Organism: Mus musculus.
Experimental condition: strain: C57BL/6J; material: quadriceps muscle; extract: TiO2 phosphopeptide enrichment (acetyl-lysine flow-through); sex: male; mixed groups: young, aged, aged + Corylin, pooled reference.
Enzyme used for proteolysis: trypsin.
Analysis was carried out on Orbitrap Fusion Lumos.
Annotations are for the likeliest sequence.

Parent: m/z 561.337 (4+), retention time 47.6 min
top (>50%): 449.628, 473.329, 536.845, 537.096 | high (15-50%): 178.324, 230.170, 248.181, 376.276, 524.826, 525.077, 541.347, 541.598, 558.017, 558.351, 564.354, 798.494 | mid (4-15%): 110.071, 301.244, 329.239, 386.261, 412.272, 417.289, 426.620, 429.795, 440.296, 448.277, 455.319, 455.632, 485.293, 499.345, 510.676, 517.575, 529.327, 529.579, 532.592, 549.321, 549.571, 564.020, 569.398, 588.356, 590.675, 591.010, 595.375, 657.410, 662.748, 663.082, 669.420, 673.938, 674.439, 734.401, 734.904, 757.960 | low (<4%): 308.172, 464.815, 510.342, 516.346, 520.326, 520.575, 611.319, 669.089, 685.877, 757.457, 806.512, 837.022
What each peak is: 376.276 = y1, 473.329 = y2, 588.356 = y3, 798.494 = y5, 329.239 = b1, 386.261 = b2, 499.345 = b3, 412.272 = b6++, 426.620 = b8+++, 590.675 = b12+++, 455.319 = y2-H2O, 806.512 = b6-NH3, 673.938 = b9-H3PO4++, 301.244 = a1, 536.845 = p-H3PO4++++, 230.170 = intact tag, 537.096 = p-H3PO4++++ iso1, 591.010 = b12+++ iso1, 674.439 = b9-H3PO4++ iso1
Likeliest peptide: [TMT6plex]-VGLPARPK[TMT6plex]S[Phospho]PLDPK[TMT6plex]
Confidence: 0.99
PTMs: a TMT 6/10/11-plex tag on the N-terminus, a TMT 6/10/11-plex tag on K8, phosphorylation on S9 and a TMT 6/10/11-plex tag on K14 | Calculated monoisotopic mass: 2241.3219 Da | Source protein: ZZ-type zinc finger-containing protein 3 (Zzz3, Q6KAQ7) | Organism: Mus musculus | Order not fixed by the main ion series: P4-R6, P7-K8, P10-L11